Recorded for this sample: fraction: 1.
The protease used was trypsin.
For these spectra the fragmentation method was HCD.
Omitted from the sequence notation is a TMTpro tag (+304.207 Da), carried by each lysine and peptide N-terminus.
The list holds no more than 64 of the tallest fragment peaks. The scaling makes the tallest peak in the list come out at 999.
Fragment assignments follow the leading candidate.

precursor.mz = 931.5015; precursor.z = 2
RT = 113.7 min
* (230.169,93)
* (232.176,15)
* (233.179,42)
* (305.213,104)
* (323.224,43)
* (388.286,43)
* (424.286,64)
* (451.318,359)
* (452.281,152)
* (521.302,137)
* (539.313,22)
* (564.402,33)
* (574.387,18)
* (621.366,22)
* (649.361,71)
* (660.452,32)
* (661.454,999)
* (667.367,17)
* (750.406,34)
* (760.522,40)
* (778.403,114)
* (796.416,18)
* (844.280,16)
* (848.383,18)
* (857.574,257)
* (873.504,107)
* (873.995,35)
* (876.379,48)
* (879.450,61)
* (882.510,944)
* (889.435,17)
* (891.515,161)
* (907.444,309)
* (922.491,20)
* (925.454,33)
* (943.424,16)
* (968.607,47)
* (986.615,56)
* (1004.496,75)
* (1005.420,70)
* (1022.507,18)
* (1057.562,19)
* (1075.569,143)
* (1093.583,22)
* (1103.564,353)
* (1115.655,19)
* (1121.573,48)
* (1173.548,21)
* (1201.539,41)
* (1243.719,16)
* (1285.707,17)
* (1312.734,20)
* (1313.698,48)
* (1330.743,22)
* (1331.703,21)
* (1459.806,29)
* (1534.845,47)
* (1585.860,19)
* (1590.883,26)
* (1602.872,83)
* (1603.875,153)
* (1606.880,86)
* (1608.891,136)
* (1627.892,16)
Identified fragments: 451.318: y1 | 564.402: y2 | 661.454: y3 | 760.522: y4 | 857.574: y5 | 986.615: y6 | 1115.655: y7 | 1243.719: y8 | 452.281: b1 | 876.379: b4 | 1005.420: b5 | 1201.539: b7 | 968.607: y6-H2O | 1312.734: y9-H3PO4 | 521.302: b2-H3PO4 | 649.361: b3-H3PO4 | 778.403: b4-H3PO4 | 907.444: b5-H3PO4 | 1004.496: b6-H3PO4 | 1103.564: b7-H3PO4 | 1313.698: b9-H3PO4 | 424.286: a1 | 848.383: a4 | 1173.548: a7 | 882.510: precursor-H3PO4++ | 922.491: precursor-H2O++ | 305.213: tag ion
Matches:
- FS[Phospho]QEEPVPLK	secure, 98%
Molecular formula: C70[13C]14H135N14[15N]4O26P | Theoretical neutral mass: 1860.9884 Da | Error: +0.0 ppm | Cleavages seen: 9 of 9 | Residues the ladder does not order: none